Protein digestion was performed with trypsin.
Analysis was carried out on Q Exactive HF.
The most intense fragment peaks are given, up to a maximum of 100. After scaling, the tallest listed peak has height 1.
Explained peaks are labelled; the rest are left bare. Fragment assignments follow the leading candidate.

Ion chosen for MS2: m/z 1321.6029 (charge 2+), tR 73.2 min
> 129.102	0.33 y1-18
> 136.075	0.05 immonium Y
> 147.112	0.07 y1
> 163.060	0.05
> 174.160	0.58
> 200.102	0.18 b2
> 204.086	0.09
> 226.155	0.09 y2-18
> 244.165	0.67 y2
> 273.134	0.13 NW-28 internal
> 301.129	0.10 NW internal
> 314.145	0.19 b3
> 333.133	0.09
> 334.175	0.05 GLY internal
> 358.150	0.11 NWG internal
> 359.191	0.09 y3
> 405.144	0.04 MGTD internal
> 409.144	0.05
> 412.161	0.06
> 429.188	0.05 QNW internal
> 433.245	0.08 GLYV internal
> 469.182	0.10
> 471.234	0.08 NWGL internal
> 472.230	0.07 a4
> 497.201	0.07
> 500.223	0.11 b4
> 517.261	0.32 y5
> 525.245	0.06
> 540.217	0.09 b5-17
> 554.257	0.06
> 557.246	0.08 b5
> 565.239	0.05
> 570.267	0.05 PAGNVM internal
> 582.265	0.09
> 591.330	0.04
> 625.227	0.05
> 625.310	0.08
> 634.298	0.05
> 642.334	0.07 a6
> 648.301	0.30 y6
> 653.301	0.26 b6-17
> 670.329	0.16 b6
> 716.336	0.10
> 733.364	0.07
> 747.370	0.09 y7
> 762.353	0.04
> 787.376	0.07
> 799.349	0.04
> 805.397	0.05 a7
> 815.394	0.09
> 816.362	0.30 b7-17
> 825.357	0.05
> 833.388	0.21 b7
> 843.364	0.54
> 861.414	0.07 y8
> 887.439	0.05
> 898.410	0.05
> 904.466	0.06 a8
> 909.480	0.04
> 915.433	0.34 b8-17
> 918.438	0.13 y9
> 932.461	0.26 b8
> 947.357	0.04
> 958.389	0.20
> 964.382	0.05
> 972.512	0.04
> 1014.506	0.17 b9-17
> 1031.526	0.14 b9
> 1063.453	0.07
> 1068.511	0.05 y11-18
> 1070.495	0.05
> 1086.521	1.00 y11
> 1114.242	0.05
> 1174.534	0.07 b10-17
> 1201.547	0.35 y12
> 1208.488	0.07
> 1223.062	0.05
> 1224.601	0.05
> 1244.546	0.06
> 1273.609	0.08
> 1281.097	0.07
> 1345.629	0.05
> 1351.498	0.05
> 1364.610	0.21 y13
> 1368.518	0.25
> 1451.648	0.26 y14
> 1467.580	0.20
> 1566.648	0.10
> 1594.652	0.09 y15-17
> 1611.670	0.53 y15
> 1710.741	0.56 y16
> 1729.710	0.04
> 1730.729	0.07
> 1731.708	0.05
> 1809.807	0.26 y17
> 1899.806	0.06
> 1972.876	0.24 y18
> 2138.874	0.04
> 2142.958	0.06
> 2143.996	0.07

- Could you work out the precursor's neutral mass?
  Result 2641.191 Da; calc: (m/z − 1.00728) × 2.

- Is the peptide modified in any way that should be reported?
  Yes, this peptide has carbamidomethylation on C10.

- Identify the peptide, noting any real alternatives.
  AQNWGLYVVC(+57.02)SYDPAGNVMGTDPK (confident, 99%)

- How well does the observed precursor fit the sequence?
  Expected m/z 1321.6043; deviation -1.1 ppm.

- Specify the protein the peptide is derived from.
  Secreted protein RBT4 (RBT4, Q5AB48), residues 321 to 344.

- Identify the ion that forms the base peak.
  m/z 1086.521 is y11: the last 11 residues (PAGNVMGTDPK), charge 1+.